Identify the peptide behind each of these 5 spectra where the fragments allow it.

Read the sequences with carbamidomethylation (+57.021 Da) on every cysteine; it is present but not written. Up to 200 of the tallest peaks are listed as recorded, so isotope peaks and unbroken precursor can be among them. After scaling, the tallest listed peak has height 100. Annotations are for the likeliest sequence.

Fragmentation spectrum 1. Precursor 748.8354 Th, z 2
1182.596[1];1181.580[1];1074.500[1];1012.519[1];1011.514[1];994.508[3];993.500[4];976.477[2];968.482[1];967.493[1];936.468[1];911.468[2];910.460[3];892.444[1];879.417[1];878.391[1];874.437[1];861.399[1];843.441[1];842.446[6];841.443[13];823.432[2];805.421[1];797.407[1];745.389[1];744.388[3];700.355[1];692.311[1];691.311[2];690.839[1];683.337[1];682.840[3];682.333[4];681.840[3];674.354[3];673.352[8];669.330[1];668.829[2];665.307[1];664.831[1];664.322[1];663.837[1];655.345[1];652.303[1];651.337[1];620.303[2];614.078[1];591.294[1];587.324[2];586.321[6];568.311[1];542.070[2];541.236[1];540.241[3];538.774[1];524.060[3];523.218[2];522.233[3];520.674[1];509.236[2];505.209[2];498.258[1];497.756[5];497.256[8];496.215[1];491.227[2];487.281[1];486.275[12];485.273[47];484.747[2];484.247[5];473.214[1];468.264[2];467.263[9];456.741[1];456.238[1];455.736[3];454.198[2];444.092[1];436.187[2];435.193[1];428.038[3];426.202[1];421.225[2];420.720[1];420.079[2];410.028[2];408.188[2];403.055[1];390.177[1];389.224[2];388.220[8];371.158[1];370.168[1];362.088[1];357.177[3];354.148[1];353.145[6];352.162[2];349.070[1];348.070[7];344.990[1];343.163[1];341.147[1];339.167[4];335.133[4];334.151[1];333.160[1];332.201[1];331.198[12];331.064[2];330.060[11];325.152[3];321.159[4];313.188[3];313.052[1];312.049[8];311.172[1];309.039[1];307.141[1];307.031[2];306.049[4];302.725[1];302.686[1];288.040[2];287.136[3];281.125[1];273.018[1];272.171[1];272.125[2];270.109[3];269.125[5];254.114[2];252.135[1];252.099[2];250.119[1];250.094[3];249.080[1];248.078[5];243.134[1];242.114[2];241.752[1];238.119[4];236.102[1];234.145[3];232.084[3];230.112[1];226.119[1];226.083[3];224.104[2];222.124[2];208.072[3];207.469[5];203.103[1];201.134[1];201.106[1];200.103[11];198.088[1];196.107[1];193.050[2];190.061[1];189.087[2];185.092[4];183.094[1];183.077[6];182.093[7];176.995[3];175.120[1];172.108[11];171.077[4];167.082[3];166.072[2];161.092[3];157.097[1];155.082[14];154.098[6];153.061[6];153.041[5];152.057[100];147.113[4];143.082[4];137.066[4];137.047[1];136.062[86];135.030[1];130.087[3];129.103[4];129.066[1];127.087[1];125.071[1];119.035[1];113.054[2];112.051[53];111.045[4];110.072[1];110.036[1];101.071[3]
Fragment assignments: 101.07 a(1), 129.10 y(1)-H2O, 130.09 y(1)-NH3, 147.11 y(1), 172.11 a(2), 182.09 b(2)-H2O, 183.08 b(2)-NH3, 183.09 b(2)-H2O 13C, 200.10 b(2), 201.11 b(2) 13C, 224.10 internal GPS-H2O, 234.15 y(2), 242.11 internal GPS, 252.14 internal PGP, 269.13 b(3)-H2O, 270.11 b(3)-NH3, 287.14 b(3), 313.19 y(3)-H2O, 331.20 y(3), 332.20 y(3) 13C, 339.17 internal PGPS, 343.16 internal STPG, 357.18 internal PAST, 371.16 b(4)-NH3, 388.22 y(4), 389.22 y(4) 13C, 421.23 y(9)(2+), 455.74 y(10)-H3PO4(2+), 456.24 y(10)-H3PO4(2+) 13C, 456.74 y(10)-H3PO4(2+) 13C2, 467.26 y(5)-H2O, 468.26 y(5)-H2O 13C, 485.27 y(5), 486.28 y(5) 13C, 487.28 y(5) 13C2, 496.22 y(10)-NH3(2+), 568.31 y(6)-H2O, 586.32 y(6), 587.32 y(6) 13C, 655.35 y(7)-H2O, 673.35 y(7), 674.35 y(7) 13C, 744.39 y(8), 745.39 y(8) 13C, 823.43 y(9)-H2O, 841.44 y(9), 842.45 y(9) 13C, 910.46 y(10)-H3PO4, 911.47 y(10)-H3PO4 13C, 1011.51 y(11)-H3PO4, 1012.52 y(11)-H3PO4 13C
Peptide call: QASTTS(+79.97)PASTPGPSK (95%)
Matched intensity: 31%
Cleavages seen: 11 of 14
Source protein: Proteophosphoglycan 5 (NCU06223, Q7SBT2)
Residues the ladder does not order: Q1-A2, T4-S6

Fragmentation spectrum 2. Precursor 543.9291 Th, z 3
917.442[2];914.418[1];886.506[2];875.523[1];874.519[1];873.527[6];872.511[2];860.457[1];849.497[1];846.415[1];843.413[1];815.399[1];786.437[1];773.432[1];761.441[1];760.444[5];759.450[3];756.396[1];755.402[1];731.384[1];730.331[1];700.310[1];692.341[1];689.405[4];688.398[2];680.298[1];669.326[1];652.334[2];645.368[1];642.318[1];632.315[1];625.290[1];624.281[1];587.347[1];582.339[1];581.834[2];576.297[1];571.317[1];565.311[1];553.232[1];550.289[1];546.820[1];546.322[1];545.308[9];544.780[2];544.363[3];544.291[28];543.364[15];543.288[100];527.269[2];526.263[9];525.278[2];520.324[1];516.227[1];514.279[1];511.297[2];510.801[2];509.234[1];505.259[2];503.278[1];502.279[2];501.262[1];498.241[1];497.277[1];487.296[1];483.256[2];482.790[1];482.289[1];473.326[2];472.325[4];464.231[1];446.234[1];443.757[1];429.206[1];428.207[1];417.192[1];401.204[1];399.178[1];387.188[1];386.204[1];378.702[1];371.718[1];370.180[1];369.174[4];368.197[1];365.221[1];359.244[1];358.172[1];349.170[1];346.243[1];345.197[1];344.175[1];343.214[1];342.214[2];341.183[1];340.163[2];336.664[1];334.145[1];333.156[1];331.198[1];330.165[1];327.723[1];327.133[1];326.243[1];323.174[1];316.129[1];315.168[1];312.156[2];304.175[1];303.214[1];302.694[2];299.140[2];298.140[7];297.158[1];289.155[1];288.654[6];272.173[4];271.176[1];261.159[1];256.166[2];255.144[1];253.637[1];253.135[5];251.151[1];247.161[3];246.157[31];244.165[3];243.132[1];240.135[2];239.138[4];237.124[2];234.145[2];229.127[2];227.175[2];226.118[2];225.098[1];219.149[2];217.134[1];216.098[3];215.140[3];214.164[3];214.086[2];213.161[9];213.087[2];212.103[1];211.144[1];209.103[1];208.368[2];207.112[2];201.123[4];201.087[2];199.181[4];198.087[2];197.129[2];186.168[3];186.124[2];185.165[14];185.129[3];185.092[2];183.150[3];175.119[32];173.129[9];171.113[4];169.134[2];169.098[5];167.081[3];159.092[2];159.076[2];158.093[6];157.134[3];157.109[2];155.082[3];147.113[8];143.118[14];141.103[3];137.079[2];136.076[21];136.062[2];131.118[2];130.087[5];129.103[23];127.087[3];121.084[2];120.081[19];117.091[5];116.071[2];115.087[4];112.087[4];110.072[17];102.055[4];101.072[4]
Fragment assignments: 110.07 imm. H, 112.09 imm. R-NH3, 157.11 y(1)-H2O, 158.09 y(1)-NH3, 175.12 y(1), 253.14 b(4)(2+), 253.64 b(4)(2+) 13C, 255.14 y(2)-NH3, 272.17 y(2), 288.65 b(5)(2+), 289.16 b(5)(2+) 13C, 345.20 b(6)(2+), 505.26 b(4), 576.30 b(5), 730.33 y(7)-H3PO4, 843.41 y(8)-H3PO4
Peptide call: RNPHALIGNMS(+79.97)SPR (45%); alternatively RNPHALIGNMSS(+79.97)PR (45%)
Too few site-determining ions to place the modification firmly.
Source protein: VASt domain-containing protein (NCU06999, V5IMX1)

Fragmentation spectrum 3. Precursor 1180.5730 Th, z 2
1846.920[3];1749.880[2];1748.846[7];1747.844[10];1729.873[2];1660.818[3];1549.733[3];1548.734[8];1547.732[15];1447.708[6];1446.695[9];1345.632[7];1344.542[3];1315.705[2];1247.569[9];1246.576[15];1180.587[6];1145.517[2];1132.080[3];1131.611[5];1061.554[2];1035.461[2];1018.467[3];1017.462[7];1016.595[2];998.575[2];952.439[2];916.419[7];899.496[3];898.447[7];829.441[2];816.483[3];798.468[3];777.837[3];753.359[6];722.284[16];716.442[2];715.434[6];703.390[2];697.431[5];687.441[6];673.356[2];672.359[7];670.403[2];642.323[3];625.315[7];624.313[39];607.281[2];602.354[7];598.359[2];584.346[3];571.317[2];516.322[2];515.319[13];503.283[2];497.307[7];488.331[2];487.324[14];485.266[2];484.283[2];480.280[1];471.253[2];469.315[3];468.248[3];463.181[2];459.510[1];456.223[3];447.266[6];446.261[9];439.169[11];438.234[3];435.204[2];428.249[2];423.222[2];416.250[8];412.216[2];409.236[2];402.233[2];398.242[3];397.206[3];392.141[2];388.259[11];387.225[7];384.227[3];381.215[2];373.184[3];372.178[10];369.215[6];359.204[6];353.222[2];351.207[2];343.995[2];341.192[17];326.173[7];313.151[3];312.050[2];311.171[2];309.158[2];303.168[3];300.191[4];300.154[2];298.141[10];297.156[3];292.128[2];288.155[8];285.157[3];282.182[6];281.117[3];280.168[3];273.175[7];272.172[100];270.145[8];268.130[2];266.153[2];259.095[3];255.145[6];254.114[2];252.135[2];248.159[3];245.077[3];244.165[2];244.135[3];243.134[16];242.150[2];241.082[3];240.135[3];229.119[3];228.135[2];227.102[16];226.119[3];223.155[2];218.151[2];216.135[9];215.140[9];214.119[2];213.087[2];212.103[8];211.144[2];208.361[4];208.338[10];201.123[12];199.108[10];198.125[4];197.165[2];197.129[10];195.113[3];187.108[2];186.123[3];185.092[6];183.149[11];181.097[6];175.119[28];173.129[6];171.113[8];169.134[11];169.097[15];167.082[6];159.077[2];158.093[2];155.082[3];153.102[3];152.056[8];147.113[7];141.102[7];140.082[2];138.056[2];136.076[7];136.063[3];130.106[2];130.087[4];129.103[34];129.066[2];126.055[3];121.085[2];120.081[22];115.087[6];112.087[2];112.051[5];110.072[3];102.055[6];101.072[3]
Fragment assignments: 101.07 imm. Q, 102.06 imm. E, 112.09 imm. R-NH3, 136.08 imm. Y, 141.10 internal PA-CO, 158.09 y(1)-NH3, 169.10 internal PA, 173.13 internal SI-CO, 175.12 y(1), 187.11 internal VS, 197.13 internal IT-H2O, 198.13 b(2)-H2O, 199.11 b(2)-NH3, 201.12 internal SI, 215.14 internal IT, 216.14 b(2), 227.10 internal EP, 255.15 y(2)-NH3, 270.15 internal SSI-H2O, 272.17 y(2), 273.18 y(2) 13C, 282.18 internal SIV-H2O, 285.16 b(3)-H2O, 288.16 internal SSI, 298.14 internal EPA, 300.19 internal SIV, 303.17 b(3), 341.19 y(3)-H3PO4, 387.23 internal SSIV, 398.24 b(4)-H2O, 416.25 b(4), 439.17 y(3), 456.22 y(4)-H3PO4, 487.32 a(5), 488.33 a(5) 13C, 497.31 b(5)-H2O, 515.32 b(5), 516.32 b(5) 13C, 584.35 b(6)-H2O, 602.35 b(6), 624.31 y(6)-H3PO4, 625.32 y(6)-H3PO4 13C, 687.44 a(7), 697.43 b(7)-H2O, 715.43 b(7), 716.44 b(7) 13C, 722.28 y(6), 753.36 y(7)-H3PO4, 798.47 b(8)-H2O, 816.48 b(8), 916.42 y(8)-H3PO4, 998.58 b(10)-H2O, 1016.60 b(10), 1017.46 y(9)-H3PO4, 1018.47 y(9)-H3PO4 13C, 1145.52 y(10)-H3PO4, 1246.58 y(11)-H3PO4, 1247.57 y(11)-H3PO4 13C, 1344.54 y(11), 1345.63 y(12)-H3PO4, 1446.70 y(13)-H3PO4, 1447.71 y(13)-H3PO4 13C, 1547.73 y(14)-H3PO4, 1548.73 y(14)-H3PO4 13C, 1549.73 y(14)-H3PO4 13C2, 1660.82 y(15)-H3PO4, 1747.84 y(16)-H3PO4, 1748.85 y(16)-H3PO4 13C, 1846.92 y(17)-H3PO4
Peptide call: KSSIVSITTVTQTYEPADS(+79.97)PR (99%)
Matched intensity: 58%
Cleavages seen: 12 of 20
Source protein: Orotidine 5'-phosphate decarboxylase (pyr-4, P05035)
Residues the ladder does not order: K1-S2, T9-V10, T11-E15, P16-D18

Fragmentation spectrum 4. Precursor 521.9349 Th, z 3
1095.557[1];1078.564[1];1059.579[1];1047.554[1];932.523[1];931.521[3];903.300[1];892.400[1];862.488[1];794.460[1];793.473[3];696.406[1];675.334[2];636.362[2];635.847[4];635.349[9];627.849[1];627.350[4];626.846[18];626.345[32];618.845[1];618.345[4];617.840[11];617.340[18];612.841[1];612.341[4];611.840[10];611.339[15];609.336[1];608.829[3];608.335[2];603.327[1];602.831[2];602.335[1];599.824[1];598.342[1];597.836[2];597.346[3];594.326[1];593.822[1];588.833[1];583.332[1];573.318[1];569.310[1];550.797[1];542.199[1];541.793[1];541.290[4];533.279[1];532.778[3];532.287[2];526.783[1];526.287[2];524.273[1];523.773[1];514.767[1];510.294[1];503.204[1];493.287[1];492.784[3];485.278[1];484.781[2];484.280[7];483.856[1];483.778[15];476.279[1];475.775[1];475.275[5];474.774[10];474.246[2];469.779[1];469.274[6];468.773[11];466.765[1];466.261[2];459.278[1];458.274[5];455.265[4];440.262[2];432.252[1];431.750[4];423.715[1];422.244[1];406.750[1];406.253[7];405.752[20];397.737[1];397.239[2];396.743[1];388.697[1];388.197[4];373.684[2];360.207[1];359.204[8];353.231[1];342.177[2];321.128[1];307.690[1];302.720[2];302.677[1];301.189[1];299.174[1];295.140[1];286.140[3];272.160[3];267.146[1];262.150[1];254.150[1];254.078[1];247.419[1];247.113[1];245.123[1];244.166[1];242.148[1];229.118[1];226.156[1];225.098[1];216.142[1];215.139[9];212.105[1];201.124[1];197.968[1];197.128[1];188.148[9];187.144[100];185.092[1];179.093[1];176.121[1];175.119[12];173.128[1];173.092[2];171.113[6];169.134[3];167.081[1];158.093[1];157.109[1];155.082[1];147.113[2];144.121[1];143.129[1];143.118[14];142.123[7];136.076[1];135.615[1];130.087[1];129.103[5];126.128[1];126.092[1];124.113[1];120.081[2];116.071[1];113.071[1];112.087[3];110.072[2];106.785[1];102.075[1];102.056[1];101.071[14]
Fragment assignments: 112.09 imm. R-NH3, 143.12 internal IG-CO, 144.12 internal IG-CO 13C, 157.11 y(1)-H2O, 158.09 y(1)-NH3, 167.08 internal PS-H2O, 171.11 internal IG, 175.12 y(1), 176.12 y(1) 13C, 185.09 internal PS, 187.14 a(2), 188.15 a(2) 13C, 197.13 b(2)-H2O, 201.12 internal LD-CO, 215.14 b(2), 216.14 b(2) 13C, 229.12 internal LD, 244.17 a(3), 245.12 y(2)-NH3, 254.15 b(3)-H2O, 262.15 y(2), 272.16 b(3), 286.14 internal GLD, 299.17 y(5)-NH3(2+), 307.69 y(5)(2+), 342.18 y(3)-NH3, 353.23 internal PVR, 359.20 y(3), 360.21 y(3) 13C, 396.74 y(7)-H2O(2+), 397.24 y(7)-NH3(2+), 397.74 y(7)-NH3(2+) 13C, 405.75 y(7)(2+), 406.25 y(7)(2+) 13C, 440.26 y(4)-H2O, 458.27 y(4), 459.28 y(4) 13C, 483.78 y(9)-H3PO4(2+), 484.28 y(9)-H3PO4(2+) 13C, 484.78 y(9)-H3PO4(2+) 13C2, 485.28 y(9)-H3PO4(2+) 13C3, 541.29 y(10)-H3PO4(2+), 541.79 y(10)-H3PO4(2+) 13C, 597.35 y(5)-NH3, 597.84 y(11)-H3PO4(2+), 598.34 y(11)-H3PO4(2+) 13C, 602.83 b(12)-H3PO4(2+), 603.33 b(12)-H3PO4(2+) 13C, 626.35 y(12)-H3PO4(2+), 626.85 y(12)-H3PO4(2+) 13C, 627.35 y(12)-H3PO4(2+) 13C2, 627.85 y(12)-H3PO4(2+) 13C3, 675.33 y(12)(2+), 793.47 y(7)-NH3
Peptide call: TIGLDSS(+79.97)PVRVPSR (95%)
Matched intensity: 58%
Cleavages seen: 8 of 13
Source protein: Actin-interacting protein (bud6, Q7RVZ1)
Residues the ladder does not order: T1-I2, L4-S7, P8-V9

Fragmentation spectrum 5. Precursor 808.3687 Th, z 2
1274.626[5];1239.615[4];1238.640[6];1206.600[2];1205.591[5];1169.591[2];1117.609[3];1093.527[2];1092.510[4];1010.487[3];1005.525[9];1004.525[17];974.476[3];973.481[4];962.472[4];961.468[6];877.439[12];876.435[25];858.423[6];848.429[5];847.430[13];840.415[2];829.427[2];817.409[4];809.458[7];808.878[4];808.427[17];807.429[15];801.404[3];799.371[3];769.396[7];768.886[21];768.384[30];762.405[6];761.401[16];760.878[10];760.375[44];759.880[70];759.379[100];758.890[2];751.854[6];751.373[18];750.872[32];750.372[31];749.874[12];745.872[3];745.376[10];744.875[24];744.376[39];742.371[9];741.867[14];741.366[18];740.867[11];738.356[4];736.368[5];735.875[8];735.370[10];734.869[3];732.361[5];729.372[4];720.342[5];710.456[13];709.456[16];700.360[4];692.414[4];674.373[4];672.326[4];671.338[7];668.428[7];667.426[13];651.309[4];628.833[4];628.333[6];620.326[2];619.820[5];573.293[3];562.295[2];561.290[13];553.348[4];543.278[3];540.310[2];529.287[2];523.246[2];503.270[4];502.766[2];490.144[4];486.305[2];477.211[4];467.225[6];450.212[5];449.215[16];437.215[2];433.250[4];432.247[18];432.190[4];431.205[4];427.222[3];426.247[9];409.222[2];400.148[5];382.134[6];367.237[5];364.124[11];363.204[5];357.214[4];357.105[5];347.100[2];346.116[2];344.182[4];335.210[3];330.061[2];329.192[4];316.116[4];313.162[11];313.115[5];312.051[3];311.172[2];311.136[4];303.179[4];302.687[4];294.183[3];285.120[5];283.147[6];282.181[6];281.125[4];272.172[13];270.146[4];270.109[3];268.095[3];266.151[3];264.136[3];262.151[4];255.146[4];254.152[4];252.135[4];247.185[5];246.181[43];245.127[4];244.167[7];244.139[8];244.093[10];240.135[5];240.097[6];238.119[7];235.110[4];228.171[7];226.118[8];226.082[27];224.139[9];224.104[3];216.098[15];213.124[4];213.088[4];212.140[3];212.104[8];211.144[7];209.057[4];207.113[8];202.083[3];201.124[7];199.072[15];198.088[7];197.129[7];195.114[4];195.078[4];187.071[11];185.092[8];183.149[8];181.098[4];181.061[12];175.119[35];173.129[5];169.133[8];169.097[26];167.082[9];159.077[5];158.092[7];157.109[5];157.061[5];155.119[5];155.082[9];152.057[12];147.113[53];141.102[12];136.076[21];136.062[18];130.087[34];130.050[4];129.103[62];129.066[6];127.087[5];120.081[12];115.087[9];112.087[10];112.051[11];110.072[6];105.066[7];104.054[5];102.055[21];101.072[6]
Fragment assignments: 104.05 imm. M, 112.09 imm. R-NH3, 157.11 y(1)-H2O, 158.09 y(1)-NH3, 175.12 y(1), 198.09 internal GAS-H2O, 216.10 internal GAS, 244.14 b(2), 245.13 y(2)-NH3, 262.15 y(2), 311.17 internal NPV, 313.16 b(3)-H3PO4, 426.25 b(4)-H3PO4, 523.25 y(5), 651.31 y(7), 672.33 b(14)-H3PO4(2+), 732.36 y(8)-H2O, 750.37 y(8), 751.37 y(8) 13C, 759.38 parent-H3PO4(2+), 759.88 parent-H3PO4(2+) 13C, 760.38 parent-H3PO4(2+) 13C2, 760.88 parent-H3PO4(2+) 13C3, 768.38 b(7)-H3PO4, 847.43 y(9), 848.43 y(9) 13C, 961.47 y(10), 962.47 y(10) 13C, 1092.51 y(11), 1205.59 y(12), 1206.60 y(12) 13C, 1274.63 y(13)-H3PO4
Peptide call: RSS(+79.97)LMNPVGASSSSR (85%); alternatively RS(+79.97)SLMNPVGASSSSR (10%)
Too few site-determining ions to place the modification firmly.
Matched intensity: 26%
Cleavages seen: 10 of 14
Source protein: Nucleotide-sugar transporter (NCU03097, Q7SCZ0)
Residues the ladder does not order: R1-S2, G9-A10
Likely co-fragmented peptide: ENS(+79.97)SIKDSIEGEVK, 2+, precursor 807.87. Ions: 147.11 y(1), 244.09 b(2), 246.18 y(2), 432.25 y(4), 561.29 y(5), 674.37 y(6), 761.40 y(7), 876.44 y(8), 1004.53 y(9), 1117.61 y(10)

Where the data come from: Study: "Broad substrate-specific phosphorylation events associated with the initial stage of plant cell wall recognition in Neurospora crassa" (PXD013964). Biological source: Neurospora crassa. Digestion: trypsin. Data acquired on Q Exactive.